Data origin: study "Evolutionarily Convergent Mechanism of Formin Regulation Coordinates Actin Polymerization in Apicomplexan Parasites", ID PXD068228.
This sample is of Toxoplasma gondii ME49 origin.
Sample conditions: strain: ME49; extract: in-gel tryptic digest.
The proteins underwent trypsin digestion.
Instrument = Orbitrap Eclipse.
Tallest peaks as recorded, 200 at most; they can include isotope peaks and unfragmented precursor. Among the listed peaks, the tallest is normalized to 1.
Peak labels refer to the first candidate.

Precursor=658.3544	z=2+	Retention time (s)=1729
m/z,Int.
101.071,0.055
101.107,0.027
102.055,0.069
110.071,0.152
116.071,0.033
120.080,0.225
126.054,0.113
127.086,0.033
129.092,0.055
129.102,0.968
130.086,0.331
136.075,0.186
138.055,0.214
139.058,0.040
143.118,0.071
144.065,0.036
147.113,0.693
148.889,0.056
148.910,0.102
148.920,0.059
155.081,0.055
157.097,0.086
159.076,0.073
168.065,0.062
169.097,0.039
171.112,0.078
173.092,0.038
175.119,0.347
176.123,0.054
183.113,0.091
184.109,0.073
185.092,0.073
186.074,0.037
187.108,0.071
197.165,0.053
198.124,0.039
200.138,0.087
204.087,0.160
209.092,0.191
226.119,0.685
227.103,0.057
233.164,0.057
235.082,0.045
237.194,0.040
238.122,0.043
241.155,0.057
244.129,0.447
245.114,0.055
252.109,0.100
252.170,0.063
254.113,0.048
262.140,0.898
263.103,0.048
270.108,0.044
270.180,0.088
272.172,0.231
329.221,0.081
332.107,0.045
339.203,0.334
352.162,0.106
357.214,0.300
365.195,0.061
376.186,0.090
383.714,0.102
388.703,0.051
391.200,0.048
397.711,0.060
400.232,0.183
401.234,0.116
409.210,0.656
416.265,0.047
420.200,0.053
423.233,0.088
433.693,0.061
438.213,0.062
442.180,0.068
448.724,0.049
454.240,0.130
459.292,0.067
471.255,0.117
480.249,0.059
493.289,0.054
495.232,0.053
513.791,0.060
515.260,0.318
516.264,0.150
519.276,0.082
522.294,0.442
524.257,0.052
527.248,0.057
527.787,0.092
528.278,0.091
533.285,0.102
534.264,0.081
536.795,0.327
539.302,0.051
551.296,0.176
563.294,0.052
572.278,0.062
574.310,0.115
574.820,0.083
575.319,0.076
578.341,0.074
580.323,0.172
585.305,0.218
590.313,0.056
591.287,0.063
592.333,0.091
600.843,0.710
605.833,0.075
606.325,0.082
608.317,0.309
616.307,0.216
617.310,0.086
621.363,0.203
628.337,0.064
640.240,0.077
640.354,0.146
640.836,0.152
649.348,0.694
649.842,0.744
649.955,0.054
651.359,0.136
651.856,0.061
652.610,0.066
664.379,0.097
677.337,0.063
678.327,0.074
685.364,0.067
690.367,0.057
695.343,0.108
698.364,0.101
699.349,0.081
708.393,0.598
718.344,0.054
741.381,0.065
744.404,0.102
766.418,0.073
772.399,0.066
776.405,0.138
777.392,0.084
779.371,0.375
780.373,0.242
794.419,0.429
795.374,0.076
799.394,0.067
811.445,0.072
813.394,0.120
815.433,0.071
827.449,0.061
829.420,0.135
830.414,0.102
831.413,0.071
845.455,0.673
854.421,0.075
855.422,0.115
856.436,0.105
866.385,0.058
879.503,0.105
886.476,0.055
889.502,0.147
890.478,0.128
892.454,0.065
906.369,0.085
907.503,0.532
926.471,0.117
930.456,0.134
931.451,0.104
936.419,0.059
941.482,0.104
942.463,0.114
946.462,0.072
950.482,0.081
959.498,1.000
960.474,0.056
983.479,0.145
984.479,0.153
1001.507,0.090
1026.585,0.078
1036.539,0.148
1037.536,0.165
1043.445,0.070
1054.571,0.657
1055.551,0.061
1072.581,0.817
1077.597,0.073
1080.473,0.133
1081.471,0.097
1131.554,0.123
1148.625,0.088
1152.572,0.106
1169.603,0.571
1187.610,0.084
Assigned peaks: y8 = 959.498 | y1-H2O = 129.102 | y2 = 262.140 | y9 = 1072.581 | precursor-NH3++ = 649.842 | y10++ = 600.843 | precursor-H2O++ = 649.348 | y1 = 147.113 | b2-H2O = 226.119 | y7 = 845.455 | b9 = 1054.571 | y3 = 409.210 | y6 = 708.393 | b10 = 1169.603 | b8 = 907.503 | b2 = 244.129 | y4 = 522.294 | b7 = 794.419 | b3-H2O = 339.203 | y1-NH3 = 130.086 | y9++ = 536.795 | b5 = 608.317 | b3 = 357.214 | imm. F = 120.080 | b10++ = 585.305 | y5 = 621.363 | a5 = 580.323 | b9-NH3 = 1037.536 | imm. H = 110.071 | b7-H2O = 776.405 | b8-NH3 = 890.478 | b4 = 471.255 | y8-NH3 = 942.463 | b6 = 695.343 | b10-NH3 = 1152.572 | a8 = 879.503 | y8-H2O = 941.482 | int. NH = 252.109 | b9++ = 527.787 | y9-NH3++ = 528.278 | y10-NH3++ = 592.333 | int. LFD = 376.186 | y7++ = 423.233 | b7-NH3 = 777.392 | b9-NH3++ = 519.276 | a3 = 329.221 | b6-NH3 = 678.327 | a7 = 766.418 | int. SV = 187.108 | b6-H2O = 677.337 | b5-NH3 = 591.287 | int. NHSV = 438.213 | y9-NH3 = 1055.551 | y7-H2O = 827.449 | int. LNH = 365.195 | b7++ = 397.711 | y8++ = 480.249 | b2-NH3 = 227.103 | y2-NH3 = 245.114 | int. KLNH = 493.289 | b7-H2O++ = 388.703 | y3-H2O = 391.200 | int. FD = 263.103 | int. SV-H2O = 169.097 | imm. K = 101.107
Match: DKLNHSVLFDK
Probability correct: 99%
Modifications: none; Elemental formula: C59H94N16O18; Calculated mass: 1314.6932 Da; Matched intensity: 60%; Bond coverage: 10 of 10; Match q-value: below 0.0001; Protein match: 40S ribosomal protein S25 (RPS25, S8GAY1); Protein's organism: Toxoplasma gondii; Precursor neutral mass: 1314.694 Da; Residues whose order the peaks leave open: none
Likely interfering peptide: TGAQHGPSEASGLYTPQDR (3+, m/z 657.98): b2 = 159.076 | y1 = 175.119 | b5 = 495.232 | y4 = 515.260 | y5 = 616.307 | y6 = 779.371 | y7 = 892.454 | b10 = 936.419 | b12 = 1080.473